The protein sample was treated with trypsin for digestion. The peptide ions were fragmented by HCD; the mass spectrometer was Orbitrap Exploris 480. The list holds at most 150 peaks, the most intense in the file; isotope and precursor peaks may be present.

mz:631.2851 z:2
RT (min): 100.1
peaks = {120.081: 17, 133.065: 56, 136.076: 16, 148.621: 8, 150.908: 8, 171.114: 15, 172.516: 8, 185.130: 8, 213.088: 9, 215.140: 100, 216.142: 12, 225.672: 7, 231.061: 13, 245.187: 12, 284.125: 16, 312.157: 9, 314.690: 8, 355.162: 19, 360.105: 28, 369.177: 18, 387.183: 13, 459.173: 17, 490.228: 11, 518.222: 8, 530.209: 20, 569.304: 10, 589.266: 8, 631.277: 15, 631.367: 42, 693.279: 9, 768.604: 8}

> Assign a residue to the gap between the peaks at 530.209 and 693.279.
The difference is 163.070, which corresponds to tyrosine (Y), residue mass 163.063.

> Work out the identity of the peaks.
immonium Y 136.076 | internal-VA 171.114 | internal-PD 213.088 | y2 215.140 | y2 isotope 216.142 | b2 231.061 | internal-PDA 284.125 | internal-PDAA 355.162 | b3 360.105 | b4 459.173 | b5 530.209 | y6 569.304 | b6 693.279

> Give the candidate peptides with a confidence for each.
DDEVAYPDAAPV
Probability correct: 0.99

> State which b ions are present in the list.
b2, b3, b4, b5 and b6.

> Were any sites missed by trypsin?
No.